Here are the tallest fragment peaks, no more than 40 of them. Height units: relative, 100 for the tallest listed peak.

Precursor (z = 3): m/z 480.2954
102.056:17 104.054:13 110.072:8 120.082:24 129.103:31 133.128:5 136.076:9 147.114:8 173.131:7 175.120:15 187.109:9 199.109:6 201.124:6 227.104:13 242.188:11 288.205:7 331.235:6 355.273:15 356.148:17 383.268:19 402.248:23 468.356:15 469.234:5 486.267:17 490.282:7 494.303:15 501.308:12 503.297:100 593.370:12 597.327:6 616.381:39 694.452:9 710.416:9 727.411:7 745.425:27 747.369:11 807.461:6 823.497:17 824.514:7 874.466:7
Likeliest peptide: LKILPEEITNLR (prob. 99%)
Molecular formula: C65H115N17O19
Precursor error: +6.1 ppm
Intensity explained: 61%
Cleavages seen: 10 of 11
Protein: Leucine-rich repeat-containing protein 40 (LRRC40, Q9H9A6)
Species: Homo sapiens
Precursor neutral mass: 1437.864 Da
Interpreted peaks: 175.120: y1, 288.205: y2, 402.248: y3, 503.297: y4, 616.381: y5, 745.425: y6, 874.466: y7, 486.267: y8²⁺, 242.188: b2, 355.273: b3, 468.356: b4, 694.452: b6, 823.497: b7, 727.411: y6-H2O, 199.109: internal PE-CO, 227.104: internal PE, 356.148: internal PEE, 469.234: internal LPEE, 102.056: imm(E)

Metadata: Organism: Homo sapiens. Sample conditions: extract: whole proteome; method: triplex SILAC (light/medium/heavy), basic reversed-phase fractionation, Q Exactive; silac mix: light DMSO, medium lenalidomide 1 uM, heavy lenalidomide 10 uM; fraction: 18. Digestion of the proteins employed trypsin. Fragmentation was carried out by HCD.